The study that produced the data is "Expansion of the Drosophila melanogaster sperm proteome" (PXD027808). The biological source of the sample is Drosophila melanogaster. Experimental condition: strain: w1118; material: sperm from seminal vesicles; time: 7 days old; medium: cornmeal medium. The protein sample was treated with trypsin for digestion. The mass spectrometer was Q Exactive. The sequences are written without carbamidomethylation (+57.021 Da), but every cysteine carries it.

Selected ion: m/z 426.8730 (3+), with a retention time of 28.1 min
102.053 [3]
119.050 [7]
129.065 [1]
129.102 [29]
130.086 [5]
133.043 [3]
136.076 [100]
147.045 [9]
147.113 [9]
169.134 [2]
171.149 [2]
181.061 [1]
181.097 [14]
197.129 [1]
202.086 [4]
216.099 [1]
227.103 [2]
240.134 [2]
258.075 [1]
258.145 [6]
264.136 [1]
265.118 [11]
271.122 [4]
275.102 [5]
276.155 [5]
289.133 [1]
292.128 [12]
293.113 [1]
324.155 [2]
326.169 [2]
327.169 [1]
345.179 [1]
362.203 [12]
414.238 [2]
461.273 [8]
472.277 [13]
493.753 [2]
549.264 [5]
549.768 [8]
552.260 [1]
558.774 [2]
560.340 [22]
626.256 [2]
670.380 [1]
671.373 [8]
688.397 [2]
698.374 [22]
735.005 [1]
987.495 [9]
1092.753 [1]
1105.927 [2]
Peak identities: y1 +K 147.113; y2 +E 276.155; y4 +PV 472.277; y6 +PE 698.374; y8^2+ +CK 493.753; b2 +YE 293.113; y1-18 129.102; y1-17 130.086; y2-18 258.145; y9-18^2+ 549.264; b2-18 275.102; a2 265.118; internal-PV-28 169.134; internal-PV 197.129; internal-PE 227.103; internal-CK 289.133; internal-PEP 324.155; internal-EPV 326.169; Imm-C(cam) 133.043; Imm-Y 136.076
Suggested sequence: YECKPEPVEK [99%]
Elemental formula: C56H87N13O19S
Theoretical neutral mass: 1277.5962 Da
Precursor mass error: +0.8 ppm
Cleavages seen: 5 of 9
Measured neutral mass: 1277.597 Da
Order not shown by the fragments: Y1-E2, C3-K4, P5-E6, P7-V8
Further peaks fit a co-eluting peptide: YQVVSQK, 2+, precursor 426.23. Ions: b2 292.128; y3 362.203; y4 461.273; y5 560.340; y6 688.397